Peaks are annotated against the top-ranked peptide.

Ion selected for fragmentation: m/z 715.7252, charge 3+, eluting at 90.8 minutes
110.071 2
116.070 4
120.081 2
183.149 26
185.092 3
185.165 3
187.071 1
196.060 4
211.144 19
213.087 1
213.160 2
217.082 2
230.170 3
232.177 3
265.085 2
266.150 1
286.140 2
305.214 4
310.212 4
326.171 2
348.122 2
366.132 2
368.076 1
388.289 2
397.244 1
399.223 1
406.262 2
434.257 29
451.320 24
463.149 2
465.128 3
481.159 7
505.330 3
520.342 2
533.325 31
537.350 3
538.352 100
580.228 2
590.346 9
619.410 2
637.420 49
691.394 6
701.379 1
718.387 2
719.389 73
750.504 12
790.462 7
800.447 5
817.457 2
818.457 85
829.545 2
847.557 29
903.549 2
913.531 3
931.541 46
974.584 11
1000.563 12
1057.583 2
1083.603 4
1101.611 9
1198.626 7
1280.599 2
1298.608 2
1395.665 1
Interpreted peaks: 538.352 [y2], 818.457 [b5], 719.389 [b4], 637.420 [y3], 931.541 [b6], 533.325 [b2], 847.557 [y5], 434.257 [b1], 183.149 [internal PL-CO], 451.320 [y1], 211.144 [internal PL], 750.504 [y4], 590.346 [b3], 790.462 [a5], 481.159 [internal LC[Trioxidation]TD], 691.394 [a4], 800.447 [b5-H2O], 305.214 [tag ion], 310.212 [internal PLV], 465.128 [internal C[Trioxidation]TDP], 913.531 [b6-H2O], 505.330 [a2], 185.165 [internal VL-CO], 185.092 [internal DP-CO], 326.171 [internal DPL], 406.262 [a1], 213.160 [internal VL], 520.342 [y2-H2O], 265.085 [internal LC[Trioxidation]], 286.140 [internal VGE], 1280.599 [b9-H2O], 217.082 [internal TD], 903.549 [a6], 366.132 [internal LC[Trioxidation]T], 1298.608 [b9], 619.410 [y3-H2O], 829.545 [y5-H2O], 348.122 [internal LC[Trioxidation]T-H2O], 368.076 [internal C[Trioxidation]TD], 187.071 [internal GE], 701.379 [b4-H2O], 397.244 [internal PLVS], 1395.665 [b10], 213.087 [internal DP], 399.223 [internal GEVL]
What it could be:
#1 [TMTpro]-EVGEVLC[Trioxidation]TDPLVSK[TMTpro] (confidence 0.85)
Mods: a TMTpro tag on the N-terminus, trioxidation on C7 and a TMTpro tag on K14
Formula: C80[13C]14H159N17[15N]4O32S
Calculated monoisotopic mass: 2144.1532 Da
From protein: Succinate-semialdehyde dehydrogenase, mitochondrial (Aldh5a1, P51650)
Location: 254-267
Observed mass: 2144.154 Da
Order not shown by the fragments: C7-D9

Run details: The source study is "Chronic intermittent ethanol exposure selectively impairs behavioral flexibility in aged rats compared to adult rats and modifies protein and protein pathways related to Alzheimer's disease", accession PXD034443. Organism(s): Rattus norvegicus. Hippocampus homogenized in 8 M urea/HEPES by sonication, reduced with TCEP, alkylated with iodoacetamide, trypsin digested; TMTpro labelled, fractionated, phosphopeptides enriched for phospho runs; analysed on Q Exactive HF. Experimental condition: material: hippocampus; time: aged (70 weeks old at start); tmt mix: ethanol gavage and water gavage rats; fraction: 18. Digestion: trypsin. Instrument for these spectra: Q Exactive HF.